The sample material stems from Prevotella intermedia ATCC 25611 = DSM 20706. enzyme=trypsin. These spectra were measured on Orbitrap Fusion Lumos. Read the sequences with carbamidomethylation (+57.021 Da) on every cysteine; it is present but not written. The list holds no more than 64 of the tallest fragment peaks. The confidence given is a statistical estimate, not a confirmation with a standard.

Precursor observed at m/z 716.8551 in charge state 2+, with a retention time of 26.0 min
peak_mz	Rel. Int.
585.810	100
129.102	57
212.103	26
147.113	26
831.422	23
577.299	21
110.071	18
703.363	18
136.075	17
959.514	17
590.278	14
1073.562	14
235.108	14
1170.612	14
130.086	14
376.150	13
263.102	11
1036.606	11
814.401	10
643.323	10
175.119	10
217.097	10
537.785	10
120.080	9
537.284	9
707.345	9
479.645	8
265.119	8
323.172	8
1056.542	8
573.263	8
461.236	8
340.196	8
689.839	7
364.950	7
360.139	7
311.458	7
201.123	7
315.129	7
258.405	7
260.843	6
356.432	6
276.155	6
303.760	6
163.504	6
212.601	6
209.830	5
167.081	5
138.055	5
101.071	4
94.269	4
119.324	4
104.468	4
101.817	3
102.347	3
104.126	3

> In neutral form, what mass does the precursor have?
By the relation M = (m/z − 1.00728) × 2, M is 1431.696 Da.

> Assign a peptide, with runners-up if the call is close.
FDPNKQLENAEK [confident, 99%]

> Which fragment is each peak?
imm(Q) = 101.071 | imm(F) = 120.080 | y1-H2O = 129.102 | y1-NH3 = 130.086 | y1 = 147.113 | PN internal = 212.103 | a2 = 235.108 | b2 = 263.102 | y2 = 276.155 | ENA internal = 315.129 | PNK internal = 340.196 | y4 = 461.236 | y9++ = 537.284 | y9++ isotope = 537.785 | y10-NH3++ = 577.299 | y10++ = 585.810 | y5 = 590.278 | y11++ = 643.323 | y6 = 703.363 | y7-NH3 = 814.401 | y7 = 831.422 | y8 = 959.514 | y9-NH3 = 1056.542 | y9 = 1073.562 | y10 = 1170.612

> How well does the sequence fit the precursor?
The m/z should be 716.8570 in theory, so the error is -2.6 ppm.

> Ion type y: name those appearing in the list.
y1, y2, y4, y5, y6, y7, y8, y9, y10 and y11.

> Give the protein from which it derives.
Cell envelope biogenesis protein OmpA (CTM62_09110, A0A2D3L8F9), residues 689 to 700 (other genes whose proteins hold it: 12).